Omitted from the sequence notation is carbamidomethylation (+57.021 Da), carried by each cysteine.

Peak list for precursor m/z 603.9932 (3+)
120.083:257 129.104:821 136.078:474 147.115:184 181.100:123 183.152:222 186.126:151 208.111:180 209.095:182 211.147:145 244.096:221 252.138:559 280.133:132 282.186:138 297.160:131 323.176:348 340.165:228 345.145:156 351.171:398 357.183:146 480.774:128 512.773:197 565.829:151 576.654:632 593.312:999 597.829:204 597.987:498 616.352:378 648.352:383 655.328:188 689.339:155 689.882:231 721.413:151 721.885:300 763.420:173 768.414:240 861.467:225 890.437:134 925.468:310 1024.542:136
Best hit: QPAAFTGIVGM(ox)KPTYGR, confident, 99%
Chemical formula: C81H128N22O23S
Calculated mass: 1808.9243 Da
Precursor mass error: +18.4 ppm
Explained intensity: 57%
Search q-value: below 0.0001
Protein match: Glutamyl-tRNA(Gln) amidotransferase subunit A (gatA, A0A5F0MIG2)
Position in protein: 179-195
Measured neutral mass: 1808.958 Da
Order taken from the database: Q1-A3, G7-I8, G10-M11, P13-R17
Fragment assignments:
120.083 257 immonium F
129.104 821 unassigned
136.078 474 immonium Y
147.115 184 unassigned
181.100 123 unassigned
183.152 222 unassigned
186.126 151 unassigned
208.111 180 b2-H2O+
209.095 182 b2-NH3+
211.147 145 unassigned
244.096 221 unassigned
252.138 559 unassigned
280.133 132 b3-NH3+
282.186 138 unassigned
297.160 131 b3+
323.176 348 unassigned
340.165 228 unassigned
345.145 156 unassigned
351.171 398 b4-NH3+
357.183 146 unassigned
480.774 128 y9-CH4SO++
512.773 197 y9++
565.829 151 y11-CH4SO++
576.654 632 unassigned
593.312 999 y5+
597.829 204 y11++
597.987 498 prec-H2O+++
616.352 378 y12-CH4SO++
648.352 383 y12++
655.328 188 b7-H2O+
689.339 155 unassigned
689.882 231 unassigned
721.413 151 y6+
721.885 300 y13++
763.420 173 unassigned
768.414 240 b8-H2O+
861.467 225 y8-CH4SO+
890.437 134 unassigned
925.468 310 y8+
1024.542 136 y9+

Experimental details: Experimental condition: material: bacterial cells; medium: meat simulation medium; time: exponential growth phase. Proteolysis was carried out with trypsin. Instrument: Q Exactive HF-X, HCD.